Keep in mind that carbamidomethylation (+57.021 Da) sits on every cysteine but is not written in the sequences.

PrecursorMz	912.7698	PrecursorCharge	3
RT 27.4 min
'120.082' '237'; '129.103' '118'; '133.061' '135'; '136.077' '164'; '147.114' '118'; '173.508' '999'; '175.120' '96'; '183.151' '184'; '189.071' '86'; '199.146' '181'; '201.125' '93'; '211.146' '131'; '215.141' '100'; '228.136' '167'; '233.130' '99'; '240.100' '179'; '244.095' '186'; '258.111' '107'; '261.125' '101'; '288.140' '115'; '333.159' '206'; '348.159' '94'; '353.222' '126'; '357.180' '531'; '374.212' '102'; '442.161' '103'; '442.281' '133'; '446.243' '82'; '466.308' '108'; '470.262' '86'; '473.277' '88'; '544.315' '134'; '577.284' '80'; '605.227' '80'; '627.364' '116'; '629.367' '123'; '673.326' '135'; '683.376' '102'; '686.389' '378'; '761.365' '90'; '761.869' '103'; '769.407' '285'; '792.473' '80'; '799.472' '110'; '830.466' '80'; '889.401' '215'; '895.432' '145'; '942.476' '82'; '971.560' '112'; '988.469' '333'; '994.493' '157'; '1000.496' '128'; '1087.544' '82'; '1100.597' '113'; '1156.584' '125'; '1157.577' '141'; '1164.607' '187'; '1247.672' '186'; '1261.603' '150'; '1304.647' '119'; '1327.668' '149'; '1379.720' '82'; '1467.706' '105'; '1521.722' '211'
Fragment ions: 147.114 y1 +K | 673.326 y5 | 889.401 y7 +TD | 988.469 y8 +V | 1087.544 y9 +V | 1261.603 y11 +SS | 1521.722 y13 +PY | 761.365 y13^2+ | 244.095 b2 +NE | 357.180 b3 +I | 470.262 b4 +I | 683.376 b6 +NV | 129.103 y1-18 | 288.140 internal VGM | 348.159 internal PYS | 120.082 imm(F) | 136.077 imm(Y) | 761.869 y13^2+ isotope
Proposed sequence: NEIINVGMDSAAPYSSVVTDYDFTK, 90%
Mods: none | Error: +8.7 ppm | Explained intensity: 31% | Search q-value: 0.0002 | Protein's organism: Saccharomyces cerevisiae | Neutral mass: 2735.288 Da | Order taken from the database: N1-E2, N5-V6, G7-A12, P13-Y14, T19-D20, Y21-T24

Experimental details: Sampled organism(s): Saccharomyces cerevisiae. Yeast OrthoRep populations carrying the Arabidopsis methionine synthases AtMS1 or AtMS2 were continuously evolved under rising selenomethionine in methionine-free medium. Label-free untargeted proteomics compared evolved with unevolved (starter) populations of each enzyme to assess target enzyme abundance and host methionine metabolic adaptation. For digestion, trypsin was used. The method of fragmentation was HCD.